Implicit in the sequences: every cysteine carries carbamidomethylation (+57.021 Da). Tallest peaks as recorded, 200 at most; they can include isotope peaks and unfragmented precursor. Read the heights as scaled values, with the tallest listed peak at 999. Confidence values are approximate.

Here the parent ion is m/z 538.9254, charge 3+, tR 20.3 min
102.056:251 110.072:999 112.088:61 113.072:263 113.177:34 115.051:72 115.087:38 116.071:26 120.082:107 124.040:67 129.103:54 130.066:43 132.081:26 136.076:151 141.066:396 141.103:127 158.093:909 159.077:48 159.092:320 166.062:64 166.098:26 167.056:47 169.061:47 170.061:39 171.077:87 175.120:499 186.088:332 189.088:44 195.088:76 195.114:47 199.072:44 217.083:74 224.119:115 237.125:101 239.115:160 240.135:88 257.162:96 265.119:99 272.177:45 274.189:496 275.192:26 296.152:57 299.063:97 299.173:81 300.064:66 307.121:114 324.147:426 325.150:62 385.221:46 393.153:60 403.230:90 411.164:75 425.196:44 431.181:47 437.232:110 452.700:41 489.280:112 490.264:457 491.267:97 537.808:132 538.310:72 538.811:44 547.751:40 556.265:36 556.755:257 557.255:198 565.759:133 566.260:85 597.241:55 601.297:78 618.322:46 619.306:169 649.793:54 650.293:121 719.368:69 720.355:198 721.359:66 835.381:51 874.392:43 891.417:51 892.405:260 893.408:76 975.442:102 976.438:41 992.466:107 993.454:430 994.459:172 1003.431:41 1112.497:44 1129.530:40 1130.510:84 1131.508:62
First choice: NALWHTGDTESQ[+0.9840]VR, high
PTMs: deamidation on Q12 | Chemical formula: C68H103N21O25 | Monoisotopic mass: 1613.7434 Da | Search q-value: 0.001 | Measured neutral mass: 1613.754 Da | Order not shown by the fragments: N1-A2
Assigned peaks:
175.120	y1 +R
274.189	y2 +V
403.230	y3 +Q[+0.9840]
490.264	y4 +S
619.306	y5 +E
720.355	y6 +T
835.381	y7 +D
892.405	y8 +G
993.454	y9 +T
1130.510	y10 +H
565.759	y10++
186.088	b2 +NA
299.173	b3 +L
257.162	y2-NH3
385.221	y3-H2O
237.125	y4-NH3++
601.297	y5-H2O
874.392	y8-H2O
975.442	y9-H2O
1112.497	y10-H2O
556.755	y10-H2O++
649.793	y11-H2O++
650.293	y11-NH3++
169.061	b2-NH3
158.093	a2
141.066	internal-TG-H2O
159.077	internal-TG
189.088	internal-DT-CO
199.072	internal-DT-H2O
217.083	internal-DT
239.115	internal-HT
296.152	internal-WH-CO
324.147	internal-WH
411.164	internal-HTGD
425.196	internal-WHT
437.232	internal-LWH
102.056	immonium E
110.072	immonium H
112.088	immonium R-NH3
159.092	immonium W
275.192	y2 isotope
325.150	internal-WH isotope
491.267	y4 isotope
557.255	y10-H2O++ isotope
566.260	y10++ isotope
721.359	y6 isotope
893.408	y8 isotope
976.438	y9-H2O isotope
994.459	y9 isotope
1131.508	y10 isotope

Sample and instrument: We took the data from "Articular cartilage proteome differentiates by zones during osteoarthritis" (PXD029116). The sample under study is from Homo sapiens. Proteomes of human articular cartilage were compared between superficial, middle and deep zones. Cartilage came from osteoarthritis patients and from normal donors. The design supports zone comparisons within the cartilage. Sample details: material: articular cartilage; extract: deep zone. The proteins were cleaved with trypsin. For these measurements the instrument was Q Exactive.